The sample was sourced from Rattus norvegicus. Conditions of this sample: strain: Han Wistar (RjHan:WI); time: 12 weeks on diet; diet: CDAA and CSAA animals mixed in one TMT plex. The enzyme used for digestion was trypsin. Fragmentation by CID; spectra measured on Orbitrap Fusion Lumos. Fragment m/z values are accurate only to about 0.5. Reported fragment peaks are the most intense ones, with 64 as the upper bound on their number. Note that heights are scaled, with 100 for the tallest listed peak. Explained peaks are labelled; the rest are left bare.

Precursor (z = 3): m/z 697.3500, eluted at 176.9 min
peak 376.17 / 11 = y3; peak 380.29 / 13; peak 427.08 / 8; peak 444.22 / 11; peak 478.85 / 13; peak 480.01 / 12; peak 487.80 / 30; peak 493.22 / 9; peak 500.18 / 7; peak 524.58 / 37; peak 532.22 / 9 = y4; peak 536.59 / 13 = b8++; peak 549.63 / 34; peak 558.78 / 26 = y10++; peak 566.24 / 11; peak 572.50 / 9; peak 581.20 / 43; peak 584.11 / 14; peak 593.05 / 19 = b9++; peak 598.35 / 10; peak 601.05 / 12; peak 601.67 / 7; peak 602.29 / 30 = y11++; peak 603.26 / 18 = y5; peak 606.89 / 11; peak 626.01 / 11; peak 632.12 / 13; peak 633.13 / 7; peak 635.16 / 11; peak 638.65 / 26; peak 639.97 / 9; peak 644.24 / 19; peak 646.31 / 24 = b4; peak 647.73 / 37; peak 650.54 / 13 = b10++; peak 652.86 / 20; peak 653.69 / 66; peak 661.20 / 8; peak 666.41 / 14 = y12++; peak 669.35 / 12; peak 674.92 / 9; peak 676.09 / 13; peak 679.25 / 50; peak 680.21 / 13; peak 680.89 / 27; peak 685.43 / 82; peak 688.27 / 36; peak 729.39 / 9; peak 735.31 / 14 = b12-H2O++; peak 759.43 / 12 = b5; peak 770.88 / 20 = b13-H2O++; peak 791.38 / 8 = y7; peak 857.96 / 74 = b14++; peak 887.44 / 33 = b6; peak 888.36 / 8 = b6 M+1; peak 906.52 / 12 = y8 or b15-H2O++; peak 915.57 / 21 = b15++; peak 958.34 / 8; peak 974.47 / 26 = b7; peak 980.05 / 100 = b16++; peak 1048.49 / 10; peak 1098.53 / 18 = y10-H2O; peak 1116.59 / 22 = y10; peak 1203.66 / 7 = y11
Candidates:
  [TMT6plex]-N[Deamidated]SDVLQSPLDSTARDEL (90%)
Modified residues: a TMT 6/10/11-plex tag on the N-terminus and deamidation on N1
Formula: C84[13C]4H145N22[15N]O35
Monoisotopic mass: 2089.0378 Da
Matched intensity: 41%
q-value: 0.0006
Source protein: procollagen galactosyltransferase (Colgalt1, A6K9X0)
Location: 601-617
Species: Rattus norvegicus